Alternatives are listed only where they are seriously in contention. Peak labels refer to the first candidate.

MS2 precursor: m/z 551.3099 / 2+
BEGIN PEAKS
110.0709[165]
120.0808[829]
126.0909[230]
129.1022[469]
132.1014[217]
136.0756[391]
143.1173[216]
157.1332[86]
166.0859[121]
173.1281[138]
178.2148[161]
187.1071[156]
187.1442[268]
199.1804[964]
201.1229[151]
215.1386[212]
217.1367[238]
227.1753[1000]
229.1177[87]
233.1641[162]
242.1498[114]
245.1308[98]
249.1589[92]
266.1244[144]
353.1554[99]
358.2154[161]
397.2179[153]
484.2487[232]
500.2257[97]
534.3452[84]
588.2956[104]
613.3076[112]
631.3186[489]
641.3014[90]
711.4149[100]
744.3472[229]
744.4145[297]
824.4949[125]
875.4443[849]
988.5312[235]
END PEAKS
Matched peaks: y1 (132.1014); y3 (397.2179); y4 (484.2487); y5 (631.3186); y7 (875.4443); y8 (988.5312); b2 (227.1753); b3 (358.2154); y2-18 (242.1498); y5-18 (613.3076); a2 (199.1804); internal LM-28 (217.1367); internal LM (245.1308); internal HQ (266.1244); internal SHQ (353.1554); internal FSHQ (500.2257); imm(H) (110.0709); imm(F) (120.0808)
Ranked matches:
* ILMIFSHQI (leaning, 65%)
* LLMIFSHQL (doubtful, 35%)
The sequence fits with Ile and with Leu.

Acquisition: Organism(s): Homo sapiens. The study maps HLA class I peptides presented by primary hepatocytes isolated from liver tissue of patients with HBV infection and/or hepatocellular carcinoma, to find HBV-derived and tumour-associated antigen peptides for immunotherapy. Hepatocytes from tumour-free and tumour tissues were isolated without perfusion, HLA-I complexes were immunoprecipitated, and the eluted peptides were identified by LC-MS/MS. Sample conditions: extract: HLA-I bound peptides (immunoprecipitation). The experiment did not involve protease digestion of the sample. The peptide ions were fragmented by HCD; the mass spectrometer was Orbitrap Fusion Lumos.